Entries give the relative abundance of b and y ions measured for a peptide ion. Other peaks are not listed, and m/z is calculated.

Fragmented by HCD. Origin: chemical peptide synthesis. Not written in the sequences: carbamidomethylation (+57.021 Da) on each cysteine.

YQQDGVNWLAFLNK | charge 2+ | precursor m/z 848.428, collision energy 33
Masse 147.113, Int. 94 [y1]
Masse 261.156, Int. 77 [y2]
Masse 292.129, Int. 100 [b2]
Masse 374.240, Int. 52 [y3]
Masse 420.188, Int. 10 [b3]
Masse 521.308, Int. 63 [y4]
Masse 592.345, Int. 80 [y5]
Masse 705.429, Int. 44 [y6]
Masse 891.509, Int. 33 [y7]
Masse 1005.552, Int. 45 [y8]
Masse 1104.620, Int. 52 [y9]
Masse 1161.641, Int. 28 [y10]
Masse 1276.668, Int. 30 [y11]
Masse 1404.727, Int. 35 [y12]
Masse 1435.700, Int. 11 [b12]
Masse 1549.743, Int. 49 [b13]

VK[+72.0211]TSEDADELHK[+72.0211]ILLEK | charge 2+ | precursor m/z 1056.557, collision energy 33
Masse 147.113, Int. 19 [y1]
Masse 276.155, Int. 19 [y2]
Masse 300.192, Int. 100 [b2]
Masse 389.239, Int. 29 [y3]
Masse 401.239, Int. 45 [b3]
Masse 502.324, Int. 41 [y4]
Masse 615.408, Int. 23 [y5]
Masse 690.890, Int. 4 [y11²⁺]
Masse 749.357, Int. 4 [b12²⁺]
Masse 815.524, Int. 27 [y6]
Masse 856.441, Int. 4 [y14²⁺]
Masse 906.965, Int. 11 [y15²⁺]
Masse 952.583, Int. 30 [y7]
Masse 1007.023, Int. 9 [y16²⁺]
Masse 1065.667, Int. 13 [y8]
Masse 1194.709, Int. 12 [y9]
Masse 1297.591, Int. 6 [b11]
Masse 1309.736, Int. 15 [y10]
Masse 1380.773, Int. 16 [y11]
Masse 1495.800, Int. 17 [y12]
Masse 1497.707, Int. 11 [b12]
Masse 1610.791, Int. 8 [b13]
Masse 1624.843, Int. 7 [y13]
Masse 1711.875, Int. 15 [y14]
Masse 1723.875, Int. 6 [b14]
Masse 1812.923, Int. 28 [y15]
Masse 1836.959, Int. 3 [b15]

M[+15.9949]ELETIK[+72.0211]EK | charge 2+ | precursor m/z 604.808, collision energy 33
Masse 147.113, Int. 100 [y1]
Masse 276.155, Int. 11 [y2]
Masse 277.085, Int. 26 [b2]
Masse 390.169, Int. 16 [b3]
Masse 476.271, Int. 30 [y3]
Masse 589.356, Int. 10 [y4]
Masse 690.403, Int. 27 [y5]
Masse 819.446, Int. 41 [y6]
Masse 932.530, Int. 25 [y7]
Masse 1061.573, Int. 9 [y8]

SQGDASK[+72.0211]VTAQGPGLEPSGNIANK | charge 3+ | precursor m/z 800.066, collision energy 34
Masse 147.113, Int. 9 [y1]
Masse 216.098, Int. 14 [b2]
Masse 261.156, Int. 12 [y2]
Masse 273.119, Int. 2 [b3]
Masse 280.164, Int. 1 [y5²⁺]
Masse 332.193, Int. 15 [y3]
Masse 388.146, Int. 3 [b4]
Masse 400.717, Int. 16 [y8²⁺]
Masse 445.277, Int. 4 [y4]
Masse 459.183, Int. 4 [b5]
Masse 473.727, Int. 2 [b9²⁺]
Masse 509.246, Int. 1 [b10²⁺]
Masse 546.215, Int. 2 [b6]
Masse 559.320, Int. 2 [y5]
Masse 573.275, Int. 1 [b11²⁺]
Masse 598.817, Int. 9 [y12²⁺]
Masse 601.786, Int. 3 [b12²⁺]
Masse 616.341, Int. 9 [y6]
Masse 627.328, Int. 5 [y13²⁺]
Masse 703.373, Int. 17 [y7]
Masse 746.332, Int. 8 [b7]
Masse 800.426, Int. 100 [y8]
Masse 845.400, Int. 9 [b8]
Masse 848.413, Int. 1 [b17²⁺]
Masse 929.469, Int. 22 [y9]
Masse 946.448, Int. 4 [b9]
Masse 1017.485, Int. 4 [b10]
Masse 1042.553, Int. 4 [y10]
Masse 1099.574, Int. 7 [y11]
Masse 1145.543, Int. 4 [b11]
Masse 1196.627, Int. 17 [y12]
Masse 1202.565, Int. 6 [b12]
Masse 1253.648, Int. 15 [y13]
Masse 1356.639, Int. 2 [b14]
Masse 1452.744, Int. 2 [y15]

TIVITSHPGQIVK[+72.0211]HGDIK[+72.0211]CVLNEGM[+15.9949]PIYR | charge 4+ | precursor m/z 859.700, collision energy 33
Masse 175.119, Int. 28 [y1]
Masse 215.139, Int. 78 [b2]
Masse 274.663, Int. 13 [y4²⁺]
Masse 314.207, Int. 41 [b3]
Masse 338.182, Int. 24 [y2]
Masse 451.266, Int. 7 [y3]
Masse 498.234, Int. 4 [y8²⁺]
Masse 517.785, Int. 4 [b10²⁺]
Masse 548.319, Int. 95 [y4]
Masse 574.327, Int. 3 [b11²⁺]
Masse 615.371, Int. 4 [b6]
Masse 690.385, Int. 5 [b18³⁺]
Masse 695.354, Int. 14 [y5]
Masse 752.376, Int. 70 [y6]
Masse 792.449, Int. 4 [b14²⁺]
Masse 840.926, Int. 4 [y13²⁺]
Masse 878.473, Int. 50 [b16²⁺]
Masse 881.419, Int. 42 [y7]
Masse 906.504, Int. 4 [b9]
Masse 914.481, Int. 6 [b24³⁺]
Masse 935.015, Int. 34 [b17²⁺]
Masse 995.461, Int. 100 [y8]
Masse 1033.539, Int. 5 [b27³⁺]
Masse 1034.563, Int. 7 [b10]
Masse 1035.073, Int. 76 [b18²⁺]
Masse 1087.893, Int. 6 [b28³⁺]
Masse 1108.546, Int. 38 [y9]
Masse 1147.647, Int. 6 [b11]
Masse 1246.715, Int. 10 [b12]
Masse 1371.218, Int. 12 [b24²⁺]
Masse 1446.832, Int. 9 [b13]

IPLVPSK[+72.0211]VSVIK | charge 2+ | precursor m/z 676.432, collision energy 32
Masse 147.113, Int. 18 [y1]
Masse 211.144, Int. 78 [b2]
Masse 260.197, Int. 5 [y2]
Masse 324.228, Int. 44 [b3]
Masse 359.265, Int. 3 [y3]
Masse 423.297, Int. 20 [b4]
Masse 446.297, Int. 3 [y4]
Masse 465.287, Int. 8 [y8²⁺]
Masse 514.821, Int. 11 [y9²⁺]
Masse 545.366, Int. 6 [y5]
Masse 619.890, Int. 9 [y11²⁺]
Masse 745.482, Int. 4 [y6]
Masse 832.514, Int. 3 [y7]
Masse 929.567, Int. 100 [y8]
Masse 1028.635, Int. 19 [y9]
Masse 1092.666, Int. 2 [b10]
Masse 1141.719, Int. 16 [y10]
Masse 1238.772, Int. 1 [y11]

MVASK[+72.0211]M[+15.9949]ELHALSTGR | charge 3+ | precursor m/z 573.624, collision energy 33
Masse 175.119, Int. 36 [y1]
Masse 231.116, Int. 64 [b2]
Masse 232.140, Int. 11 [y2]
Masse 295.154, Int. 2 [b5²⁺]
Masse 302.153, Int. 11 [b3]
Masse 333.188, Int. 15 [y3]
Masse 371.204, Int. 12 [y7²⁺]
Masse 420.220, Int. 53 [y4]
Masse 427.746, Int. 7 [y8²⁺]
Masse 492.267, Int. 5 [y9²⁺]
Masse 533.304, Int. 45 [y5]
Masse 565.785, Int. 23 [y10²⁺]
Masse 604.341, Int. 80 [y6]
Masse 665.843, Int. 25 [y11²⁺]
Masse 709.359, Int. 51 [y12²⁺]
Masse 741.400, Int. 91 [y7]
Masse 744.877, Int. 100 [y13²⁺]
Masse 794.412, Int. 15 [y14²⁺]
Masse 854.484, Int. 31 [y8]
Masse 983.527, Int. 40 [y9]
Masse 1130.562, Int. 19 [y10]

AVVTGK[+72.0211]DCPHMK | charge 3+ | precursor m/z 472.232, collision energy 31
Masse 147.113, Int. 44 [y1]
Masse 171.113, Int. 100 [b2]
Masse 270.181, Int. 24 [b3]
Masse 278.153, Int. 33 [y2]
Masse 371.229, Int. 3 [b4]
Masse 372.200, Int. 5 [b7²⁺]
Masse 500.742, Int. 15 [b9²⁺]
Masse 512.265, Int. 33 [y4]
Masse 522.734, Int. 31 [y8²⁺]
Masse 622.792, Int. 2 [y10²⁺]
Masse 628.366, Int. 3 [b6]
Masse 1044.460, Int. 6 [y8]

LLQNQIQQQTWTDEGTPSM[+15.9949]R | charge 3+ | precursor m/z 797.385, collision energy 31
Masse 175.119, Int. 24 [y1]
Masse 227.175, Int. 25 [b2]
Masse 253.623, Int. 10 [y4²⁺]
Masse 322.154, Int. 4 [y2]
Masse 355.234, Int. 19 [b3]
Masse 409.186, Int. 2 [y3]
Masse 469.277, Int. 10 [b4]
Masse 505.216, Int. 7 [y9²⁺]
Masse 506.239, Int. 100 [y4]
Masse 597.336, Int. 42 [b5]
Masse 598.256, Int. 3 [y10²⁺]
Masse 607.287, Int. 13 [y5]
Masse 664.308, Int. 47 [y6]
Masse 710.420, Int. 29 [b6]
Masse 793.351, Int. 31 [y7]
Masse 838.478, Int. 23 [b7]
Masse 908.378, Int. 55 [y8]
Masse 961.439, Int. 3 [y16²⁺]
Masse 966.537, Int. 11 [b8]
Masse 1009.425, Int. 53 [y9]
Masse 1018.461, Int. 1 [y17²⁺]
Masse 1094.595, Int. 7 [b9]
Masse 1195.505, Int. 13 [y10]
Masse 1195.643, Int. 4 [b10]
Masse 1296.552, Int. 10 [y11]
Masse 1424.611, Int. 2 [y12]
Masse 1552.670, Int. 1 [y13]
Masse 1597.797, Int. 1 [b13]

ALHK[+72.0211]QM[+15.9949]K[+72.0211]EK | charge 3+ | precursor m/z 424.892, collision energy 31
Masse 147.113, Int. 52 [y1]
Masse 185.128, Int. 24 [b2]
Masse 261.655, Int. 6 [b4²⁺]
Masse 276.155, Int. 39 [y2]
Masse 312.157, Int. 16 [y4²⁺]
Masse 322.187, Int. 22 [b3]
Masse 325.685, Int. 6 [b5²⁺]
Masse 476.271, Int. 100 [y3]
Masse 499.260, Int. 12 [b7²⁺]
Masse 522.303, Int. 8 [b4]
Masse 544.774, Int. 61 [y7²⁺]
Masse 601.316, Int. 75 [y8²⁺]
Masse 623.307, Int. 31 [y4]
Masse 650.362, Int. 13 [b5]
Masse 751.365, Int. 11 [y5]
Masse 797.397, Int. 15 [b6]
Masse 951.482, Int. 35 [y6]

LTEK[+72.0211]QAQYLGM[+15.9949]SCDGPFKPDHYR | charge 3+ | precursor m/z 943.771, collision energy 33
Masse 175.119, Int. 24 [y1]
Masse 215.139, Int. 14 [b2]
Masse 338.182, Int. 13 [y2]
Masse 344.164, Int. 5 [y5²⁺]
Masse 344.182, Int. 4 [b3]
Masse 475.241, Int. 70 [y3]
Masse 544.298, Int. 10 [b4]
Masse 558.783, Int. 21 [y9²⁺]
Masse 590.268, Int. 5 [y4]
Masse 616.296, Int. 4 [y10²⁺]
Masse 687.321, Int. 100 [y5]
Masse 815.416, Int. 17 [y6]
Masse 1059.537, Int. 7 [y8]
Masse 1116.558, Int. 66 [y9]
Masse 1328.096, Int. 6 [b22²⁺]

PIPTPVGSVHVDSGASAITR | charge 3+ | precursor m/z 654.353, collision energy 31
Masse 175.119, Int. 21 [y1]
Masse 195.129, Int. 2 [y3²⁺]
Masse 211.144, Int. 31 [b2]
Masse 276.167, Int. 6 [y2]
Masse 308.197, Int. 1 [b3]
Masse 338.193, Int. 3 [y7²⁺]
Masse 381.709, Int. 2 [y8²⁺]
Masse 389.251, Int. 1 [y3]
Masse 460.288, Int. 2 [y4]
Masse 488.757, Int. 1 [y10²⁺]
Masse 506.297, Int. 3 [b5]
Masse 542.811, Int. 1 [b11²⁺]
Masse 547.320, Int. 5 [y5]
Masse 557.286, Int. 9 [y11²⁺]
Masse 606.820, Int. 1 [y12²⁺]
Masse 650.336, Int. 5 [y13²⁺]
Masse 672.351, Int. 2 [b14²⁺]
Masse 675.378, Int. 6 [y7]
Masse 678.847, Int. 16 [y14²⁺]
Masse 728.381, Int. 10 [y15²⁺]
Masse 749.419, Int. 2 [b8]
Masse 762.410, Int. 12 [y8]
Masse 776.908, Int. 100 [y16²⁺]
Masse 827.431, Int. 17 [y17²⁺]
Masse 875.958, Int. 44 [y18²⁺]
Masse 877.437, Int. 18 [y9]
Masse 932.500, Int. 10 [y19²⁺]
Masse 976.506, Int. 13 [y10]
Masse 985.547, Int. 1 [b10]
Masse 1113.565, Int. 18 [y11]
Masse 1212.633, Int. 3 [y12]
Masse 1299.665, Int. 3 [y13]
Masse 1356.687, Int. 5 [y14]
Masse 1414.733, Int. 1 [b15]
Masse 1455.755, Int. 1 [y15]
Masse 1552.808, Int. 1 [y16]

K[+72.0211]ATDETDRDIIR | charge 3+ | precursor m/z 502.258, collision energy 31
Masse 175.119, Int. 44 [y1]
Masse 187.108, Int. 3 [b3²⁺]
Masse 288.203, Int. 48 [y2]
Masse 336.711, Int. 17 [y5²⁺]
Masse 373.208, Int. 11 [b3]
Masse 401.287, Int. 10 [y3]
Masse 444.749, Int. 15 [y7²⁺]
Masse 509.270, Int. 24 [y8²⁺]
Masse 516.314, Int. 1 [y4]
Masse 566.783, Int. 12 [y9²⁺]
Masse 609.286, Int. 4 [b10²⁺]
Masse 617.307, Int. 100 [y10²⁺]
Masse 652.826, Int. 84 [y11²⁺]
Masse 1104.480, Int. 1 [b9]

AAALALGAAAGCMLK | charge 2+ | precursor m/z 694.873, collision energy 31
Masse 143.081, Int. 46 [b2]
Masse 147.113, Int. 20 [y1]
Masse 214.119, Int. 100 [b3]
Masse 260.197, Int. 4 [y2]
Masse 327.203, Int. 29 [b4]
Masse 391.237, Int. 1 [y3]
Masse 398.240, Int. 8 [b5]
Masse 411.204, Int. 1 [y8²⁺]
Masse 551.268, Int. 1 [y4]
Masse 568.345, Int. 1 [b7]
Masse 659.354, Int. 2 [y14²⁺]
Masse 679.327, Int. 2 [y6]
Masse 821.401, Int. 2 [y8]
Masse 838.478, Int. 1 [b11]
Masse 998.509, Int. 1 [b12]
Masse 1062.543, Int. 56 [y11]
Masse 1129.549, Int. 1 [b13]
Masse 1175.628, Int. 10 [y12]
Masse 1246.665, Int. 6 [y13]